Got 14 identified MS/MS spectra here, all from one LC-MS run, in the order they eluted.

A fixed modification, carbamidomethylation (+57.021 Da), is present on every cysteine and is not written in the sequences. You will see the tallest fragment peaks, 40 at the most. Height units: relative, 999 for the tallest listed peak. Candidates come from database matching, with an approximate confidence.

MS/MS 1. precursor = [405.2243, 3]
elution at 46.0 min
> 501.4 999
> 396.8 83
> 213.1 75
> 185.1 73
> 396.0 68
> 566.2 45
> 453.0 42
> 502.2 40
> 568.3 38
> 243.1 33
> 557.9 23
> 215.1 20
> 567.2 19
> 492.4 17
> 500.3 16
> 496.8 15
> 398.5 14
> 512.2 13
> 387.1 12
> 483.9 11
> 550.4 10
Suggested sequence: VLPHLYNETK [strong]
Bond coverage: 3 of 9 | Observed mass: 1212.651 Da
Annotation: a2 at 185.1 | b2 at 213.1 | y7(2+) at 453.0 | y8(2+) at 501.4 | y9(2+) at 557.9

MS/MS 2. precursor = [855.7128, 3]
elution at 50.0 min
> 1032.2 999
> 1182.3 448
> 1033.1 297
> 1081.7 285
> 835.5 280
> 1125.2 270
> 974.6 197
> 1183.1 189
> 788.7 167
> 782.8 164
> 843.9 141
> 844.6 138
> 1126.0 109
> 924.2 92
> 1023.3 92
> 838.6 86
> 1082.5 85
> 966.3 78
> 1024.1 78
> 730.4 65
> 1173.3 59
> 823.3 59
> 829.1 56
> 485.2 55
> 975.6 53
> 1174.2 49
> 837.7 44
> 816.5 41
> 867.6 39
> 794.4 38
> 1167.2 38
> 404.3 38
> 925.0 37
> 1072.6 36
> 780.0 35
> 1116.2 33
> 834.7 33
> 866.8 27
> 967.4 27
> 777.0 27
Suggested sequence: TTNSVDTNSSVENHIGDGDSSVDSK [very strong]
Bond coverage: 13 of 24 | Observed mass: 2564.117 Da
Annotation: b4 at 404.3 | b5-H2O at 485.2 | y14(2+) at 730.4 | y15(2+) at 780.0 | y23(3+) at 788.7 | y8 at 794.4 | y16(2+) at 823.3 | b16(2+) at 829.1 | y17(2+) at 866.8 | y18(2+) at 924.2 | y10 at 966.3 | y10 iso1 at 967.4 | y19(2+) at 974.6 | y20-H2O(2+) or y20-NH3(2+) at 1023.3 | y20(2+) at 1032.2 | y21-H2O(2+) at 1072.6 | y21(2+) at 1081.7 | y22(2+) at 1125.2 | y23(2+) at 1182.3

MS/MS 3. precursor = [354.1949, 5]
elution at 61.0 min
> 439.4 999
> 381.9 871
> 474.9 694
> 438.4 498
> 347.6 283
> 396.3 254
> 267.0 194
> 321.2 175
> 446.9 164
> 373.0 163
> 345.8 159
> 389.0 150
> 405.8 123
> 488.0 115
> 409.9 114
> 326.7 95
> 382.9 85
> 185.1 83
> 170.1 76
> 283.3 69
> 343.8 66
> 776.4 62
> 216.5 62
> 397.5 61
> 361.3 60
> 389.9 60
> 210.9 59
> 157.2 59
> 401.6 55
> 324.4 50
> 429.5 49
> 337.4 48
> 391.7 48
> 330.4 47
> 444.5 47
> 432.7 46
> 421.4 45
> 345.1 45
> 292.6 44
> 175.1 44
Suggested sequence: WIHDLQVIDKEKDK [very strong]
Bond coverage: 3 of 13 | Observed mass: 1765.938 Da
Annotation: y6(2+) at 381.9 | y7(2+) at 438.4 | b7(2+) at 446.9 | y8(2+) at 488.0 | b6-NH3 at 776.4

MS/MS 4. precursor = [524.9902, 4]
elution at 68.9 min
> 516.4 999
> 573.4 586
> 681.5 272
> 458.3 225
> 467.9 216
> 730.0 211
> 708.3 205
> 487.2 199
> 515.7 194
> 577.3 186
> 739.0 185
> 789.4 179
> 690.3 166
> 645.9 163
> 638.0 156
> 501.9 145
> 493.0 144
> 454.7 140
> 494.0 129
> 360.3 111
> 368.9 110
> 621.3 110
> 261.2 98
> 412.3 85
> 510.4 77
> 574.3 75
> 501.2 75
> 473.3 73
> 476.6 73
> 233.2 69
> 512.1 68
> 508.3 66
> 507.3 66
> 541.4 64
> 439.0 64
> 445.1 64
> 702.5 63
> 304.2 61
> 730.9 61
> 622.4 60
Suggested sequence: RFPGYDSENGEFSAEVHR [strong]
Bond coverage: 7 of 17 | Observed mass: 2095.932 Da
Annotation: b2 at 304.2 | b6(2+) at 368.9 | b7(2+) at 412.3 | y12(3+) at 454.7 | b4 at 458.3 | b8(2+) at 476.6 | y13(3+) at 493.0 | y9-H2O(2+) at 507.3 | y9(2+) at 516.4 | y10(2+) at 573.4 | b5 at 621.3 | y11(2+) at 638.0 | y12(2+) at 681.5 | a6 at 708.3 | y13-H2O(2+) at 730.0 | y13(2+) at 739.0

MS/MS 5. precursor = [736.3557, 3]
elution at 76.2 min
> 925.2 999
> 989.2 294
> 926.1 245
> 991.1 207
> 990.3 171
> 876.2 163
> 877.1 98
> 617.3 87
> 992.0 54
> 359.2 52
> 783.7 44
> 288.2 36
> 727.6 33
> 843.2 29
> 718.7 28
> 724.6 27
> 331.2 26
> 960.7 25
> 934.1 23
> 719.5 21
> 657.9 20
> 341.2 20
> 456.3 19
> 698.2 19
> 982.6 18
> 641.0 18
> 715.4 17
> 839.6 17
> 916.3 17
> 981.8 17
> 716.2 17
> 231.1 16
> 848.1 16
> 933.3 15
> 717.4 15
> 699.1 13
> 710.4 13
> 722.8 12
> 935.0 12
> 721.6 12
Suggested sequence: TEGAPGEGGDAALLEEGGALHGAK [strong]
Bond coverage: 5 of 23 | Observed mass: 2206.045 Da
Annotation: b3 at 288.2 | a4 at 331.2 | b4 at 359.2 | y20(3+) at 617.3 | y17(2+) at 783.7 | y19(2+) at 876.2 | y20(2+) at 925.2 | y21(2+) at 960.7 | y22(2+) at 989.2

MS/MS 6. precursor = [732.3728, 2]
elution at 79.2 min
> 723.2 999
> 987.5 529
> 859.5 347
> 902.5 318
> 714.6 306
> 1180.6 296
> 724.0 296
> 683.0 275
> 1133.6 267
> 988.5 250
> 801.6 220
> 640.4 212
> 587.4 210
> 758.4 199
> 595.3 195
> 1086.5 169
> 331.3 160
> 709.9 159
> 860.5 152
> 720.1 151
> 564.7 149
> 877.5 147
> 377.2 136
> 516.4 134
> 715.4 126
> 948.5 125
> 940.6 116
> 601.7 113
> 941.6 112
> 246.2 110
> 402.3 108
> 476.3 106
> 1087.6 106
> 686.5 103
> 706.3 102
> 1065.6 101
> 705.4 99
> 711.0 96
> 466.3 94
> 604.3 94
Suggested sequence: ALVDYTDVANAPSK [very strong]
Bond coverage: 10 of 13 | Observed mass: 1462.731 Da
Annotation: y3 at 331.3 | y4 at 402.3 | y5 at 516.4 | y6 at 587.4 | y12(2+) at 640.4 | y7 at 686.5 | prec-H2O(2+) at 723.2 | y8 at 801.6 | b8-H2O at 859.5 | b8-H2O iso1 at 860.5 | b8 at 877.5 | y9 at 902.5 | b9 at 948.5 | y10 at 1065.6 | b11 at 1133.6 | y11 at 1180.6

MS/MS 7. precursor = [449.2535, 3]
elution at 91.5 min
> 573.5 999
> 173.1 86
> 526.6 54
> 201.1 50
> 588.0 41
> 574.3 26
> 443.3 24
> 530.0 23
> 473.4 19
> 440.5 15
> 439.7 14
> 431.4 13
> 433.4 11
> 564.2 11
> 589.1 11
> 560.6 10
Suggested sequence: SISLSLLNSHFK [strong]
Bond coverage: 3 of 11 | Observed mass: 1344.739 Da
Annotation: a2 at 173.1 | b2 at 201.1 | prec-H2O(3+) at 443.3 | b10(2+) at 526.6 | y9(2+) at 530.0 | y10(2+) at 573.5

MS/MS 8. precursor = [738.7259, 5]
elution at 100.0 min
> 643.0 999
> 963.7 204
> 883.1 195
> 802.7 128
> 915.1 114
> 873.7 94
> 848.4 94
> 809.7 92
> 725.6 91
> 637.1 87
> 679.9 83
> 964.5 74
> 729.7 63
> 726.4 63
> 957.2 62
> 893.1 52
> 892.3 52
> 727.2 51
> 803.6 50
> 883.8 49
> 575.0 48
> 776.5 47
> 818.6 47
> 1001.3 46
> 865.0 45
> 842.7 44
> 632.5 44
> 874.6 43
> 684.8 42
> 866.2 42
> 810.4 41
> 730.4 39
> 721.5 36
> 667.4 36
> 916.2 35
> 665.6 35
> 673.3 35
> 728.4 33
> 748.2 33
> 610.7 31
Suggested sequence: KPDDWDDEM[Oxidation]DGEWEPPQIDNPEYKGEWKPK [strong]
Bond coverage: 6 of 29 | Observed mass: 3688.593 Da
Annotation: y16(3+) at 643.0 | b12(2+) at 725.6 | y13(2+) at 802.7 | y21(3+) at 848.4 | b14(2+) at 883.1 | y15(2+) at 915.1 | y16(2+) at 963.7 | b8 at 1001.3

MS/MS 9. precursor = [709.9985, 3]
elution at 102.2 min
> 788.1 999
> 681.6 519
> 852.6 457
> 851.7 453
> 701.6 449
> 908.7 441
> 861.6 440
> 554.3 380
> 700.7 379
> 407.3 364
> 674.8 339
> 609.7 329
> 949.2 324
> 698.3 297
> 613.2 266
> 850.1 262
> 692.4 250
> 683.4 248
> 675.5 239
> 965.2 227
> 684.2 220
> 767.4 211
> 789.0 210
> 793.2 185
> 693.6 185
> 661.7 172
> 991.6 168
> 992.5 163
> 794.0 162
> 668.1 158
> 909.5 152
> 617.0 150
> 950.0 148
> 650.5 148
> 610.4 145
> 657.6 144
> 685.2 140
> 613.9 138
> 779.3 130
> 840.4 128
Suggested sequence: GSPALQNVEENCQFFPYK [very strong]
Bond coverage: 7 of 17 | Observed mass: 2126.974 Da
Annotation: y3 at 407.3 | y4 or b6 at 554.3 | y9(2+) at 617.0 | b12(2+) at 650.5 | y10(2+) at 681.6 | y5 at 701.6 | b8 at 767.4 | y12(2+) or b14(2+) at 788.1 | b15(2+) at 861.6 | y14(2+) at 908.7 | b17(2+) at 991.6

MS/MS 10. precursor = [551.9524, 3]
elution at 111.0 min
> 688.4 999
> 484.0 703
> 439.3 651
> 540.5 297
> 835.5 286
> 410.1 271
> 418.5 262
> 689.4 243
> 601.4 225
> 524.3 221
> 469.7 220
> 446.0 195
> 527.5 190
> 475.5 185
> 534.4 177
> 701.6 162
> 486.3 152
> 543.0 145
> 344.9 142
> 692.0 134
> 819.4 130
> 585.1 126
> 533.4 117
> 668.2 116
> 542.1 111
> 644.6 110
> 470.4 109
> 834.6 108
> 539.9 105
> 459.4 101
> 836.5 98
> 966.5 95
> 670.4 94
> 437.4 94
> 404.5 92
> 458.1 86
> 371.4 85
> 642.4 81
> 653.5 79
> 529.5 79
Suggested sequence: FLHIPNLMSDDVPR [strong]
Bond coverage: 6 of 13 | Observed mass: 1652.835 Da
Annotation: y6(2+) at 344.9 | y3 at 371.4 | y7(2+) at 410.1 | b7(2+) at 418.5 | b8(2+) at 484.0 | y4 at 486.3 | b9(2+) at 527.5 | b10(2+) at 585.1 | y5 at 601.4 | b11(2+) at 642.4 | y6-H2O at 670.4 | y6 at 688.4 | y6 iso1 at 689.4 | b12(2+) at 692.0 | y7 at 819.4 | b7 at 835.5 | b7 iso1 at 836.5 | b8 at 966.5

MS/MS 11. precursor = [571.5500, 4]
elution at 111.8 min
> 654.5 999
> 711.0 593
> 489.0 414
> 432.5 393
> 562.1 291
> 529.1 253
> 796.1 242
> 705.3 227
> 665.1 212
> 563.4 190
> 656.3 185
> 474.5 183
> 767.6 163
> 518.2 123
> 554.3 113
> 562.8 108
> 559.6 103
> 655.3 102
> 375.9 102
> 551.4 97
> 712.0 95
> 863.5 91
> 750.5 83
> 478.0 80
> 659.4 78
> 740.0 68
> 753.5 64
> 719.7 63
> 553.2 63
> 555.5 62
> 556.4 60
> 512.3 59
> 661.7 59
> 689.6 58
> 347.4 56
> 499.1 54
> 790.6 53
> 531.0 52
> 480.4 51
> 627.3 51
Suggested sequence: VRPINLGLLYFDEPDEAGHK [strong]
Bond coverage: 6 of 19 | Observed mass: 2282.171 Da
Annotation: b6(2+) at 347.4 | b7(2+) at 375.9 | b8(2+) at 432.5 | y12(3+) at 474.5 | b9(2+) at 489.0 | y14(3+) at 531.0 | y11(2+) at 654.5 | y6 at 656.3 | y12(2+) at 711.0 | b7 at 750.5 | y7 at 753.5 | y13(2+) at 767.6 | y14(2+) at 796.1 | b8 at 863.5

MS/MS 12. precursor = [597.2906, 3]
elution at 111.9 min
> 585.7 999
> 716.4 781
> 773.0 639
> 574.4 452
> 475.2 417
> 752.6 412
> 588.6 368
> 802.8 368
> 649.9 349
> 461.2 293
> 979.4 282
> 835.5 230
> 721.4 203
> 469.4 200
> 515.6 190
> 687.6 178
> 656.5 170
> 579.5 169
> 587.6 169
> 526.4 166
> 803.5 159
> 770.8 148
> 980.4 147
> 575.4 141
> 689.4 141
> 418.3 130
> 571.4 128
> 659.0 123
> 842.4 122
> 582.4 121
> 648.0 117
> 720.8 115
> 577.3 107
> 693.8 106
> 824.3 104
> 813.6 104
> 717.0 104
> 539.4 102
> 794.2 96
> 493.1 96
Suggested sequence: GQTPEEAELNFLENAK [very strong]
Bond coverage: 8 of 15 | Observed mass: 1788.850 Da
Annotation: y7(2+) at 418.3 | y4 at 461.2 | b9-H2O(2+) at 469.4 | y8(2+) at 475.2 | y9(2+) at 539.4 | y5 at 574.4 | y5 iso1 at 575.4 | b12-H2O(2+) at 656.5 | y6 at 721.4 | y13(2+) at 752.6 | y14(2+) at 802.8 | b15-H2O(2+) at 813.6 | y7 at 835.5 | b8 at 842.4

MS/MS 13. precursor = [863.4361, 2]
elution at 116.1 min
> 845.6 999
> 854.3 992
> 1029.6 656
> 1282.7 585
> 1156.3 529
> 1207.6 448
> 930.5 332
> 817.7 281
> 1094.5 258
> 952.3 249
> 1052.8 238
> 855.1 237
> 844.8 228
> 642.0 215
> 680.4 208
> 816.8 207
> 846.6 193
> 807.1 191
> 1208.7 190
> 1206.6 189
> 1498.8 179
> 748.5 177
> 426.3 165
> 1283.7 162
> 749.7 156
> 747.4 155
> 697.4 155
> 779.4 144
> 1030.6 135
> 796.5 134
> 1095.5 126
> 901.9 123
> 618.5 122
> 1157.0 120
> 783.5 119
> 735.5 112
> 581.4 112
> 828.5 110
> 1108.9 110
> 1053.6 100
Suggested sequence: QVTDPGVVFSLTGDYK [strong]
Bond coverage: 5 of 15 | Observed mass: 1724.858 Da
Annotation: b4-H2O at 426.3 | b6-NH3 at 581.4 | y12(2+) at 642.0 | b7-NH3 at 680.4 | b7 at 697.4 | b8-NH3 at 779.4 | y7 at 783.5 | b8 at 796.5 | prec-H2O(2+) at 854.3 | y8 at 930.5 | y9 at 1029.6 | y12 at 1282.7 | y14 at 1498.8

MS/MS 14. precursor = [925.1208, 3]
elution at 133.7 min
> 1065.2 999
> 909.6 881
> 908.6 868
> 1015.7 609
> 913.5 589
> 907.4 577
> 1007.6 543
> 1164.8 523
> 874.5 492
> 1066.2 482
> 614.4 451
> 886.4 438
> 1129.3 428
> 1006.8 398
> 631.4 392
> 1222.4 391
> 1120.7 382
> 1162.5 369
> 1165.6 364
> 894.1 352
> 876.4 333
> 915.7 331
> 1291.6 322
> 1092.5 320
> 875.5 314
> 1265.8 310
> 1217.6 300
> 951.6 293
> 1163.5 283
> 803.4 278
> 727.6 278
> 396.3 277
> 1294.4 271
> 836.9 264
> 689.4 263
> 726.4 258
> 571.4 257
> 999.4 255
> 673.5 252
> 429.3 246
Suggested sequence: WGSDAQVQNDDVLKDDIANSISNLR [very strong]
Bond coverage: 14 of 24 | Observed mass: 2772.341 Da
Annotation: y12(2+) at 673.5 | y6 at 689.4 | b7-H2O at 726.4 | y7 at 803.4 | y15(2+) or b15(2+) at 836.9 | y8 at 874.5 | y8 iso1 at 875.5 | b16(2+) at 894.1 | y17(2+) at 951.6 | y18(2+) at 1015.7 | y19(2+) at 1065.2 | y20(2+) at 1129.3 | y21(2+) at 1164.8 | y11 at 1217.6 | y22(2+) at 1222.4 | y23(2+) at 1265.8 | y24(2+) at 1294.4

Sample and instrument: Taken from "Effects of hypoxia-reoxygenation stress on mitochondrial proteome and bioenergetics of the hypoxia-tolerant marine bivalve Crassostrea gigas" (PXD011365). The biological source of the sample is Magallana gigas. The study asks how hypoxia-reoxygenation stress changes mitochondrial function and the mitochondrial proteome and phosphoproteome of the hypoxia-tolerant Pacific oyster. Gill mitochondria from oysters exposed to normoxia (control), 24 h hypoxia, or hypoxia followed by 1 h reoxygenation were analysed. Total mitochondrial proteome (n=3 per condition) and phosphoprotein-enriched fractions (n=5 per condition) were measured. Proteins were digested with trypsin. MS2 fragmentation method: CID. Fragment m/z values are accurate only to about 0.5.